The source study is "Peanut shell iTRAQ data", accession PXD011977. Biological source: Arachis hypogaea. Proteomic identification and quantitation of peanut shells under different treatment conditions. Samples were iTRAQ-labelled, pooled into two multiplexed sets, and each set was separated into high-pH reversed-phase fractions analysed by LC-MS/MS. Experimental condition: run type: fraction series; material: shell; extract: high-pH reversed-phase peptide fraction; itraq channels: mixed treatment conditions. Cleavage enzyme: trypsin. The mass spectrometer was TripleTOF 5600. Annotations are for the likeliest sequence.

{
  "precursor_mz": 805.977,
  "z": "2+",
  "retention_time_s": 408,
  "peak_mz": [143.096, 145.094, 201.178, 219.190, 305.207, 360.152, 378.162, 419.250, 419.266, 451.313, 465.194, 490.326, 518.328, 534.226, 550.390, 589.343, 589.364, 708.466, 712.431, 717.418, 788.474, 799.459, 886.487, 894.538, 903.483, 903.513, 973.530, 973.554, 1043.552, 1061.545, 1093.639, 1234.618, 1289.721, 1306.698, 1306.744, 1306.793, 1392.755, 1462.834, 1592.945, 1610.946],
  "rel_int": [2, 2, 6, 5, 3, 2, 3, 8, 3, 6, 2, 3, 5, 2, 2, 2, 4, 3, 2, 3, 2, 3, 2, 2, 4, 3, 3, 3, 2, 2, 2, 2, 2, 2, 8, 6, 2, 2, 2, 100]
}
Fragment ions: 451.313 = y1 +K[iTRAQ8plex]; 550.390 = y2 +V; 708.466 = y4 +AS; 419.250 = b1 +[iTRAQ8plex]-N; 518.328 = b2 +V; 589.364 = b3 +A; 717.418 = b4 +Q; 903.483 = b6 +AD; 1061.545 = b8 +AS; 1043.552 = b8-H2O; 490.326 = a2
Matches: {"[iTRAQ8plex]-NVAQADASVK[iTRAQ8plex]": 0.99}
Mods: an iTRAQ 8-plex tag on the N-terminus and an iTRAQ 8-plex tag on K10
Monoisotopic mass: 1609.9249 Da
Explained intensity: 19%
Bonds covered: 7 of 9
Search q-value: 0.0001
Stretches of unproven order: A5-D6, A7-S8